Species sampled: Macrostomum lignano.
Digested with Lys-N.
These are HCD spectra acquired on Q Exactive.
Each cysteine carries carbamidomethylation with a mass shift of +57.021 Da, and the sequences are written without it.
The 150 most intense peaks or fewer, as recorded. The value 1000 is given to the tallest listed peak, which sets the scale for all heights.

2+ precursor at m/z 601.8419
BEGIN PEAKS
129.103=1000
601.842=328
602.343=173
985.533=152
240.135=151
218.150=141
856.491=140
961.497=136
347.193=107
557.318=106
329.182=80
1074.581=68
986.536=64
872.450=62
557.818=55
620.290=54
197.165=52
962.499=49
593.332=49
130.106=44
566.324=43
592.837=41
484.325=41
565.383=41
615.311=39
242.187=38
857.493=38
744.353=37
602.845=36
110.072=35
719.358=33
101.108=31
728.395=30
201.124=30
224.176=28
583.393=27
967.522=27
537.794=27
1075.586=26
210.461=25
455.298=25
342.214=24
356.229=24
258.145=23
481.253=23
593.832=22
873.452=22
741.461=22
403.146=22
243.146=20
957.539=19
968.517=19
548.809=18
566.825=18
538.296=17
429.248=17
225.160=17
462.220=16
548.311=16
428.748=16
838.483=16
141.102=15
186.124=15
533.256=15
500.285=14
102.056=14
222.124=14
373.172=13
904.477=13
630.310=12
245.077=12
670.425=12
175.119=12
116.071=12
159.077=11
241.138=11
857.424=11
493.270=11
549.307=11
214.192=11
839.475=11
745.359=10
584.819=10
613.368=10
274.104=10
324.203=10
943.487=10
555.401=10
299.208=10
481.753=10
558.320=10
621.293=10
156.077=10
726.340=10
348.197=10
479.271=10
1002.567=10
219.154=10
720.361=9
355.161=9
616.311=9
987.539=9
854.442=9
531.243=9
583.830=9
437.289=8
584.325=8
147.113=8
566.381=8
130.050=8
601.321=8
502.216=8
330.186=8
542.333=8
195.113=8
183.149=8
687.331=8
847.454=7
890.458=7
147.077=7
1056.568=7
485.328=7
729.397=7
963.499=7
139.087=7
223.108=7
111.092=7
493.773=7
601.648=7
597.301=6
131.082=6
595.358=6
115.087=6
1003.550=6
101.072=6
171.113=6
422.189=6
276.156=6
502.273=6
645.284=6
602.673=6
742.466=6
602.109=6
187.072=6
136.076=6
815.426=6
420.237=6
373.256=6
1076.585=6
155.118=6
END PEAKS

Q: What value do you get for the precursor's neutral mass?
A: Evaluating 2 × (m/z − 1.00728) gives 1201.669 Da.

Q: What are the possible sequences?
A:
1) KLGGKVSADEKA | 99%

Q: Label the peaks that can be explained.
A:
| m/z | ion |
|---|---|
| 101.108 | a1 |
| 102.056 | Imm-E |
| 131.082 | int SA-CO |
| 159.077 | int SA |
| 171.113 | int LG |
| 186.124 | int GK |
| 187.072 | int AD |
| 201.124 | y2-NH3 |
| 214.192 | a2 |
| 218.150 | y2 |
| 219.154 | y2 13C |
| 224.176 | b2-H2O |
| 225.160 | b2-NH3 |
| 240.135 | int EK-H2O |
| 241.138 | int EK-H2O 13C |
| 242.187 | b2 |
| 243.146 | int GGK |
| 245.077 | int DE |
| 258.145 | int EK |
| 274.104 | int SAD |
| 299.208 | b3 |
| 329.182 | y3-H2O |
| 330.186 | y3-H2O 13C |
| 342.214 | int GGKV |
| 347.193 | y3 |
| 348.197 | y3 13C |
| 355.161 | int DEK-H2O |
| 356.229 | b4 |
| 373.172 | int DEK |
| 403.146 | int SADE |
| 420.237 | b9-NH3++ |
| 428.748 | b9++ |
| 429.248 | b9++ 13C |
| 462.220 | y4 |
| 481.253 | y10++ |
| 481.753 | y10++ 13C |
| 484.325 | b5 |
| 485.328 | b5 13C |
| 493.270 | b10++ |
| 493.773 | b10++ 13C |
| 533.256 | y5 |
| 537.794 | y11++ |
| 538.296 | y11++ 13C |
| 548.311 | b11-H2O++ |
| 548.809 | b11-NH3++ |
| 549.307 | b11-NH3++ 13C |
| 555.401 | a6 |
| 557.318 | b11++ |
| 557.818 | b11++ 13C |
| 558.320 | b11++ 13C2 |
| 565.383 | b6-H2O |
| 566.381 | b6-H2O 13C |
| 583.393 | b6 |
| 592.837 | precursor-H2O++ |
| 593.332 | precursor-NH3++ |
| 593.832 | precursor-NH3++ 13C |
| 601.842 | precursor++ |
| 602.343 | precursor++ 13C |
| 602.845 | precursor++ 13C2 |
| 620.290 | y6 |
| 621.293 | y6 13C |
| 670.425 | b7 |
| 719.358 | y7 |
| 720.361 | y7 13C |
| 741.461 | b8 |
| 742.466 | b8 13C |
| 838.483 | b9-H2O |
| 847.454 | y8 |
| 856.491 | b9 |
| 857.493 | b9 13C |
| 904.477 | y9 |
| 943.487 | y10-H2O |
| 957.539 | a10 |
| 961.497 | y10 |
| 962.499 | y10 13C |
| 963.499 | y10 13C2 |
| 967.522 | b10-H2O |
| 968.517 | b10-H2O 13C |
| 985.533 | b10 |
| 986.536 | b10 13C |
| 987.539 | b10 13C2 |
| 1056.568 | y11-H2O |
| 1074.581 | y11 |
| 1075.586 | y11 13C |
| 1076.585 | y11 13C2 |

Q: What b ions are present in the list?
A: b2, b3, b4, b5, b6, b7, b8, b9, b10 and b11.